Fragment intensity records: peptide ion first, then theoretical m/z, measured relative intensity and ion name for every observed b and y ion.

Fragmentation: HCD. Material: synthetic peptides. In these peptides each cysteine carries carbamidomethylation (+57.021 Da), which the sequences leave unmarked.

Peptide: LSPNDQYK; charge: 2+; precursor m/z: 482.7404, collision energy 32
pic 147.113 / 4 y1
pic 201.123 / 21 b2
pic 310.176 / 4 y2
pic 382.682 / 100 y6²⁺
pic 426.198 / 6 y7²⁺
pic 438.235 / 5 y3
pic 553.262 / 10 y4
pic 667.305 / 24 y5
pic 764.357 / 51 y6
pic 851.389 / 9 y7

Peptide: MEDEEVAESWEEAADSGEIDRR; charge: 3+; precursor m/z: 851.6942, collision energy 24
pic 166.114 / 2 y2²⁺
pic 175.119 / 2 y1
pic 261.090 / 31 b2
pic 331.220 / 6 y2
pic 376.117 / 15 b3
pic 416.717 / 3 y7²⁺
pic 505.160 / 12 b4
pic 609.789 / 2 y11²⁺
pic 634.202 / 14 b5
pic 674.310 / 2 y12²⁺
pic 733.271 / 10 b6
pic 767.350 / 8 y13²⁺
pic 804.308 / 4 b7
pic 810.866 / 24 y14²⁺
pic 832.427 / 6 y7
pic 875.387 / 39 y15²⁺
pic 910.906 / 100 y16²⁺
pic 960.440 / 62 y17²⁺
pic 1024.961 / 32 y18²⁺
pic 1089.483 / 16 y19²⁺
pic 1146.996 / 77 y20²⁺
pic 1211.517 / 13 y21²⁺

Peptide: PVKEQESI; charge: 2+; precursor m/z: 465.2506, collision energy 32
pic 132.102 / 77 y1
pic 197.128 / 45 b2
pic 219.134 / 96 y2
pic 227.637 / 4 b4²⁺
pic 291.666 / 5 b5²⁺
pic 325.223 / 17 b3
pic 348.177 / 6 y3
pic 356.187 / 18 b6²⁺
pic 399.703 / 55 b7²⁺
pic 454.266 / 28 b4
pic 476.235 / 5 y4
pic 582.325 / 31 b5
pic 605.278 / 4 y5
pic 711.367 / 35 b6
pic 733.373 / 100 y6
pic 798.399 / 38 b7
pic 832.441 / 58 y7